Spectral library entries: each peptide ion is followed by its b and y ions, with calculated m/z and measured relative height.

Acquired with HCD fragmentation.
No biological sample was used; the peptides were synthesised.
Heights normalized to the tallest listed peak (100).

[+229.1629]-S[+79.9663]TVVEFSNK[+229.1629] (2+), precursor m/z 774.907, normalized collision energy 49
376.276 100 y1
397.169 39 b1
490.319 43 y2
577.351 44 y3
597.285 5 b3
696.353 6 b4
724.419 30 y4
853.462 12 y5
952.530 6 y6

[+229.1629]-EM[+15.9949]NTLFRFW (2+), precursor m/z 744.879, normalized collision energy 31
205.097 40 y1
352.166 60 y2
359.213 100 b1
569.300 100 b7²⁺
642.834 40 b8²⁺
655.335 20 y4
721.339 40 b4
768.419 40 y5
834.423 80 b5
869.467 20 y6
981.491 40 b6
983.510 60 y7
1130.545 20 y8

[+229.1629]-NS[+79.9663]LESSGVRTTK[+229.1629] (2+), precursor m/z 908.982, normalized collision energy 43
344.213 100 b1
376.276 48 y1
477.323 27 y2
532.817 29 y8²⁺
578.371 39 y3
653.880 21 y10²⁺
734.472 19 y4
890.562 16 y6
977.594 12 y7
1064.626 45 y8
1193.669 15 y9
1306.753 18 y10

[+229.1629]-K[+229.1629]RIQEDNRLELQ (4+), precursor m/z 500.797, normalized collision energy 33
147.076 60 y1
248.515 3 b2³⁺
260.160 5 y2
371.910 3 b5³⁺
410.252 23 b6³⁺
448.266 2 b7³⁺
500.300 32 b8³⁺
537.995 6 b9³⁺
581.009 100 b10³⁺
614.874 11 b6²⁺
618.704 48 b11³⁺
671.896 2 b7²⁺
772.431 7 y6

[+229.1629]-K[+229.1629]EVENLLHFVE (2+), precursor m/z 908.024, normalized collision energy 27
394.197 2 y3
529.816 3 b5²⁺
531.256 25 y4
586.358 15 b6²⁺
642.900 41 b7²⁺
644.340 4 y5
711.429 100 b8²⁺
716.471 2 b2
784.964 69 b9²⁺
815.539 2 b3
834.498 55 b10²⁺
871.467 1 y7
944.582 3 b4
1058.625 3 b5
1171.709 8 b6
1284.793 20 b7

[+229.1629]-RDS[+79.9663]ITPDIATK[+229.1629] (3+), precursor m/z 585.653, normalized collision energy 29
251.153 23 b2²⁺
334.652 28 b3²⁺
376.276 77 y1
437.266 21 y6²⁺
441.718 26 b5²⁺
477.323 64 y2
487.790 4 y7²⁺
501.298 21 b2
544.332 8 y8²⁺
547.758 71 b7²⁺
548.361 91 y3
604.300 20 b8²⁺
639.818 11 b9²⁺
661.445 58 y4
776.472 13 y5
873.524 100 y6
974.572 15 y7

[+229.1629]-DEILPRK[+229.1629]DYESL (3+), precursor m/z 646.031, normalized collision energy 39
132.102 12 y1
219.134 13 y2
345.197 42 b1
474.240 88 b2
477.285 6 b6²⁺
587.324 100 b3
618.843 13 y8²⁺
675.385 15 y9²⁺
700.408 52 b4
731.927 18 y10²⁺
796.448 24 y11²⁺
983.525 5 y6
1236.679 4 y8

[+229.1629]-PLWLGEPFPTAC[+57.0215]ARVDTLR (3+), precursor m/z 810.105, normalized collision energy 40
175.119 98 y1
288.203 11 y2
327.223 7 b1
389.251 100 y3
415.746 5 y7²⁺
440.307 85 b2
504.278 7 y4
531.280 4 y9²⁺
603.346 11 y5
626.386 76 b3
630.330 17 y11²⁺
703.864 4 y12²⁺
739.470 36 b4
752.390 51 y13²⁺
759.447 3 y6
796.492 52 b5
845.422 20 y15²⁺
901.965 13 y16²⁺
925.534 87 b6
995.004 10 y17²⁺
1020.532 15 b16²⁺
1022.587 7 b7
1051.546 6 y18²⁺
1127.598 12 b18²⁺
1169.656 12 b8
1259.652 10 y11
1503.774 5 y13

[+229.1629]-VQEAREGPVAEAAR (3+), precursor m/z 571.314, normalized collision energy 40
175.119 100 y1
246.156 8 y2
317.193 50 y3
329.239 33 b1
357.201 8 y7²⁺
407.243 19 b5²⁺
446.236 15 y4
457.297 36 b2
471.764 7 b6²⁺
500.275 19 b7²⁺
517.273 45 y5
528.283 3 y10²⁺
548.801 5 b8²⁺
563.802 65 y11²⁺
586.340 53 b3
598.335 25 b9²⁺
616.341 19 y6
628.323 4 y12²⁺
633.854 31 b10²⁺
657.377 16 b4
692.352 14 y13²⁺
698.375 59 b11²⁺
713.394 27 y7
733.894 21 b12²⁺
769.412 15 b13²⁺
770.416 50 y8
899.458 26 y9

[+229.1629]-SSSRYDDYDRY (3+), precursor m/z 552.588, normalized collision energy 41
182.081 14 y1
317.202 13 b1
324.187 24 b4²⁺
338.182 48 y2
404.234 24 b2
453.209 54 y3
463.232 41 b6²⁺
491.266 23 b3
520.746 100 b7²⁺
616.273 52 y4
659.791 55 b9²⁺
731.299 34 y5
846.326 47 y6
1009.390 18 y7

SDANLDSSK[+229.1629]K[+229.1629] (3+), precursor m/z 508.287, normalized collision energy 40
203.066 61 b2
274.103 16 b3
367.270 9 y2²⁺
376.276 25 y1
388.146 7 b4
410.786 21 y3²⁺
454.302 100 y4²⁺
501.230 3 b5
511.816 86 y5²⁺
568.358 37 y6²⁺
625.379 19 y7²⁺
660.898 9 y8²⁺
907.598 2 y4
1022.625 2 y5

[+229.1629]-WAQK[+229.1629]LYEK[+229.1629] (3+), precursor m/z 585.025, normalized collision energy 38
376.276 67 y1
416.250 45 b1
486.805 40 b4²⁺
487.287 36 b2
505.318 38 y2
543.347 43 b5²⁺
569.865 15 y5²⁺
615.345 23 b3
624.879 28 b6²⁺
633.895 28 y6²⁺
668.382 59 y3
669.413 100 y7²⁺
689.400 27 b7²⁺
781.466 40 y4

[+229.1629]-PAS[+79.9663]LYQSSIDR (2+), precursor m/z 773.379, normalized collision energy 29
175.119 100 y1
290.146 10 y2
398.260 35 b2
403.230 6 y3
490.262 12 y4
577.294 9 y5
705.353 12 y6
841.406 8 b5
868.416 12 y7
981.500 24 y8
1371.640 9 b10

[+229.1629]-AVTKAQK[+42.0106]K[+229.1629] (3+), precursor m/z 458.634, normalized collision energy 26
273.694 9 y2²⁺
315.213 12 b4²⁺
337.724 20 y3²⁺
350.731 14 b5²⁺
373.242 25 y4²⁺
376.276 100 y1
414.761 15 b6²⁺
499.813 12 b7²⁺
546.381 94 y2
629.418 16 b4
674.440 23 y3
700.456 13 b5
745.477 37 y4
828.514 6 b6